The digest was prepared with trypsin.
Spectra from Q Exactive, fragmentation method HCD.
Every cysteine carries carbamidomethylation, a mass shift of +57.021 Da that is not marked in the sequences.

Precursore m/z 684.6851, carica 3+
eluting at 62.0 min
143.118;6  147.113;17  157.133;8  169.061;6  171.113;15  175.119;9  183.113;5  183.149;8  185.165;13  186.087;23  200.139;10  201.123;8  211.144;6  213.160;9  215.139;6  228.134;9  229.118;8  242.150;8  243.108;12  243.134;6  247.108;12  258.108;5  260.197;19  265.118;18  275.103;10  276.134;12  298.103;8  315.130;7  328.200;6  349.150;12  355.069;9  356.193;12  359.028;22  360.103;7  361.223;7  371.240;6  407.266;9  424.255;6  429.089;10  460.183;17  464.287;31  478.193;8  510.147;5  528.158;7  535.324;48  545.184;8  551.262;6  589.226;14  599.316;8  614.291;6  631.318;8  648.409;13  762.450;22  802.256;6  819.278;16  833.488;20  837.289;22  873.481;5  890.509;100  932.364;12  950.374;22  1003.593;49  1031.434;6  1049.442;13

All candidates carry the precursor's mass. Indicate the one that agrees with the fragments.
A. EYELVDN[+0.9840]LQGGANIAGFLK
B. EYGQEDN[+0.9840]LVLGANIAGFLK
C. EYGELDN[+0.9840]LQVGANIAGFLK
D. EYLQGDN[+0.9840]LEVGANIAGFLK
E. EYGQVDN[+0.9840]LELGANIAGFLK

B: EYGQEDN[+0.9840]LVLGANIAGFLK. Matched b and y fragment ions: 9 for A, 14 for B, 9 for C, 9 for D and 12 for E.

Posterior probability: 98%
Ions assigned: 147.113 -> y1, 260.197 -> y2, 407.266 -> y3, 464.287 -> y4, 535.324 -> y5, 648.409 -> y6, 762.450 -> y7, 833.488 -> y8, 890.509 -> y9, 1003.593 -> y10, 478.193 -> b4, 837.289 -> b7, 950.374 -> b8, 1049.442 -> b9, 873.481 -> y9-NH3, 275.103 -> b2-H2O, 460.183 -> b4-H2O, 589.226 -> b5-H2O, 819.278 -> b7-H2O, 932.364 -> b8-H2O, 1031.434 -> b9-H2O, 265.118 -> a2, 143.118 -> int. LG-CO, 171.113 -> int. LG, 185.165 -> int. LV-CO, 186.087 -> int. GQ, 200.139 -> int. NI-CO, 201.123 -> int. N[+0.9840]L-CO, 213.160 -> int. LV, 228.134 -> int. NI, 229.118 -> int. N[+0.9840]L, 242.150 -> int. LGA, 243.108 -> int. GAN, 258.108 -> int. QE, 276.134 -> int. AGF, 315.130 -> int. GQE, 349.150 -> int. YGQ, 356.193 -> int. LGAN, 360.103 -> int. EDN[+0.9840]